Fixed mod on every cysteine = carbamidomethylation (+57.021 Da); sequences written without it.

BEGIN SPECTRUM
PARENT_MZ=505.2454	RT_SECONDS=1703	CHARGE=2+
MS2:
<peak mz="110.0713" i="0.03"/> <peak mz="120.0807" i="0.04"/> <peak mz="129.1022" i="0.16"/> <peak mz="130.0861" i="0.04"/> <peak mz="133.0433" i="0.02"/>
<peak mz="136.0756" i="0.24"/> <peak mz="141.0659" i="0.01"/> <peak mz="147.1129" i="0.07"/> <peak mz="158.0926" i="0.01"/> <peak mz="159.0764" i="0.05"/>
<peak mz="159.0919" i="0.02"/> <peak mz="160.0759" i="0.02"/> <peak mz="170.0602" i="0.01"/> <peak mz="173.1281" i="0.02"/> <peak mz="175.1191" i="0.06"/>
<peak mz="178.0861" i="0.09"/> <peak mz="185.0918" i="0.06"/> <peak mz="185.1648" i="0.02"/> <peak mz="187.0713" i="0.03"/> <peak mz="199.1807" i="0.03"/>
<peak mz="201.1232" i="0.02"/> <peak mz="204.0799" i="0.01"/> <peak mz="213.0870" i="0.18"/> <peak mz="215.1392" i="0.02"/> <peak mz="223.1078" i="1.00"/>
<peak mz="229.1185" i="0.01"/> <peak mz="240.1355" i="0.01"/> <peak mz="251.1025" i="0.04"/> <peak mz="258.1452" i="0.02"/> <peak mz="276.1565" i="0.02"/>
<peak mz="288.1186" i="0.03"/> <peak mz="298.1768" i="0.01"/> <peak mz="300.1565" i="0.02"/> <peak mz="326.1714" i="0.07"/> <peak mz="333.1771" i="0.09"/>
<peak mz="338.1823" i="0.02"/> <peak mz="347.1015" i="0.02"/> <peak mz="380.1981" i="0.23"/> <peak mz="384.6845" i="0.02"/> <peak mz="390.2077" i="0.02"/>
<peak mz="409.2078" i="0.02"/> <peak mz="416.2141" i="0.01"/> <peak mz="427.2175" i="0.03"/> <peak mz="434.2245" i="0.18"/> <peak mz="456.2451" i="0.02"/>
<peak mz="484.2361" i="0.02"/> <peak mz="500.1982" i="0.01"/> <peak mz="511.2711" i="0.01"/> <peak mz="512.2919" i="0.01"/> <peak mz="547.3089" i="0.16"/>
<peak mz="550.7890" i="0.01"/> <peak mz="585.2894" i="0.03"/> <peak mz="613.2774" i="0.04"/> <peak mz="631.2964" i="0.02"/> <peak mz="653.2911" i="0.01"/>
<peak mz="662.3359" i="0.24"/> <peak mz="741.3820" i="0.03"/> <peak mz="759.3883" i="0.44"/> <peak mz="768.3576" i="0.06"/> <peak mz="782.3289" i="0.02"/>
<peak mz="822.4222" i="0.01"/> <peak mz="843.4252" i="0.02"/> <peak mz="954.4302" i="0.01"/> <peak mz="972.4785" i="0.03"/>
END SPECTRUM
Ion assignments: 129.1022 -> y_1-18; 130.0861 -> y_1-17; 136.0756 -> imm(Y); 141.0659 -> internal-TG-18; 147.1129 -> y_1; 159.0764 -> internal-TG; 185.0918 -> internal-PD-28; 187.0713 -> internal-GE; 201.1232 -> internal-DI-28; 213.0870 -> internal-PD; 215.1392 -> internal-IT; 223.1078 -> a_2; 229.1185 -> internal-DI; 251.1025 -> b_2; 258.1452 -> y_2-18; 276.1565 -> y_2; 288.1186 -> internal-TGE; 326.1714 -> internal-PDI; 333.1771 -> y_3; 380.1981 -> y_7^2; 416.2141 -> y_4-18; 427.2175 -> internal-PDIT; 434.2245 -> y_4; 547.3089 -> y_5; 662.3359 -> y_6; 741.3820 -> y_7-18; 759.3883 -> y_7
Candidate peptides: {"SYPDITGEK": "99%"}
Bond coverage: 7 of 8 | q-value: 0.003 | Source protein: Cholesteryl ester transfer protein (CETP, P11597) | Position in protein: 56-64 | Residues whose order the peaks leave open: S1-Y2

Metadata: Sample origin: Homo sapiens. Immunoprecipitation with anti-THP+EHP antibody; urea denaturation, TCEP reduction, chloroacetamide alkylation, PNGase F deglycosylation, trypsin/LysC or chymotrypsin digestion, C18 cleanup; Orbitrap Fusion Lumos (CID or EThcD) or Exploris 480 with FAIMS. The peptides come from proteins digested with trypsin. For these spectra the fragmentation method was HCD.